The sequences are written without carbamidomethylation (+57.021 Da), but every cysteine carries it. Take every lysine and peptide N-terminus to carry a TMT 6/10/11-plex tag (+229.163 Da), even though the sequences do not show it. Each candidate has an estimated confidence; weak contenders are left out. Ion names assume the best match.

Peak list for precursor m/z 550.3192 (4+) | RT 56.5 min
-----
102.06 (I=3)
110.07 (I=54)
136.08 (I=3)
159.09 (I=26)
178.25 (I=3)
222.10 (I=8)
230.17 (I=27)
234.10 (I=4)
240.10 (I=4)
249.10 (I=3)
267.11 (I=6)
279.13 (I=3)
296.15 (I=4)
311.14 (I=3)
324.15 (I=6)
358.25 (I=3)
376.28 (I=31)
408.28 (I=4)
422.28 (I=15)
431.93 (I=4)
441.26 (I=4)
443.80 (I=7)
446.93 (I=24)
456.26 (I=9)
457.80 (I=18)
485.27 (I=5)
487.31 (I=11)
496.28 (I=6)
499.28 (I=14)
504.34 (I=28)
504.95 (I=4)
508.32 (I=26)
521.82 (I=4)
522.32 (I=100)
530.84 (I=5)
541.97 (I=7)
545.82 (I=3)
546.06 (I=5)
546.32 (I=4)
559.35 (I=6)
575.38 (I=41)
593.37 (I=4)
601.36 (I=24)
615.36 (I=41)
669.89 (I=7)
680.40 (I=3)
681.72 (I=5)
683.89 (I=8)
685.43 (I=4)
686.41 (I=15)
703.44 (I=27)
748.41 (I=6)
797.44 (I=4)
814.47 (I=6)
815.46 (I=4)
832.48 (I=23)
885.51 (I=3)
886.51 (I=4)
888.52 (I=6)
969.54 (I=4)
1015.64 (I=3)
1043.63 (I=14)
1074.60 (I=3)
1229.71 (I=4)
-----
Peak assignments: b6++ 522.32 | H immonium 110.07 | y3+ 575.38 | b7++ 615.36 | y1+ 376.28 | y2+ 504.34 | whole tag 230.17 | y4+ 703.44 | W immonium 159.09 | y5+ 832.48 | b5++ 457.80 | b4++ 422.28 | y4-NH3+ 686.41 | b9+++ 499.28 | b6+ 1043.63 | y2-NH3+ 487.31 | b8+++ 456.26 | b8++ 683.89 | b10+++ 541.97 | b9++ 748.41 | HE internal 267.11 | y5-H2O+ 814.47 | WH internal 324.15 | parent-NH3++++ 546.06 | y6++ 485.27 | y4-H2O+ 685.43 | parent-NH3++++ iso1 546.32 | y6+ 969.54 | b7+ 1229.71 | WH-CO internal 296.15 | b3++ 358.25 | E immonium 102.06 | a6+ 1015.64 | HE-H2O internal 249.10 | parent-H2O++++ 545.82
Plausible peptides:
1. GKAQAEWHEQAQK | 99%
Calculated mass: 2197.2212 Da
Error: +12.0 ppm
Source protein: Major membrane immunogen, membrane-anchored lipoprotein (Dhaf_1503, B8FP30)
Residues: 103-115
Observed mass: 2197.248 Da
Order not fixed by the main ion series: G1-A3

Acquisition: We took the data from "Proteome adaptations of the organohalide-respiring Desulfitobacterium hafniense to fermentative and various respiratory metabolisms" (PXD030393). Source species: Desulfitobacterium hafniense DCB-2. Conditions of this sample: strain: DCB-2; material: cells; extract: OFF-Gel peptide fraction; fraction: 09. Enzyme: trypsin. Data were collected with HCD fragmentation on Orbitrap Fusion Lumos.